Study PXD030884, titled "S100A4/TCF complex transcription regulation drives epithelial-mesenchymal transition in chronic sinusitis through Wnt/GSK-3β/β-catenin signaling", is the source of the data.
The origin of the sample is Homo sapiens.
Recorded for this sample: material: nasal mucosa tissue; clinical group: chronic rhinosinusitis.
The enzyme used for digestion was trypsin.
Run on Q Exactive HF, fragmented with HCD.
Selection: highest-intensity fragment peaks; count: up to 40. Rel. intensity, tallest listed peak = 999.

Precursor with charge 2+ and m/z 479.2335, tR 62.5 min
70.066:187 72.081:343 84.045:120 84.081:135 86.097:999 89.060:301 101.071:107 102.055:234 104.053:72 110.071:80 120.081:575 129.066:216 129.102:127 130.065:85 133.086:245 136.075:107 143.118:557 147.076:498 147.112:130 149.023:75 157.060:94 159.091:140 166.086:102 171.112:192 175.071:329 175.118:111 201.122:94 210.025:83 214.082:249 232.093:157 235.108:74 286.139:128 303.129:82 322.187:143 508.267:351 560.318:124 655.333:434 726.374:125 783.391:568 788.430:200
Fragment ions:
- y1+ +R, 175.118
- y2+ +F, 322.187
- y3+ +W, 508.267
- y4+ +F, 655.333
- y5+ +A, 726.374
- y6+ +G, 783.391
- b2+ +SS, 175.071
- b3+ +G, 232.093
- b4+ +A, 303.129
- b2-H2O+, 157.060
- b3-H2O+, 214.082
- a2+, 147.076
- internal-GA-CO, 101.071
- internal-GA, 129.066
- Imm-F, 120.081
- Imm-W, 159.091
Likeliest peptide: SSGAFWFR
Confidence in the match: 0.99
Not ruled out: -
Formula: C46H60N12O11; Theoretical neutral mass: 956.4505 Da; Matched intensity: 47%; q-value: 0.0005; Source protein: Microfibril-associated glycoprotein 4 (MFAP4, P55083); Protein positions: 203-210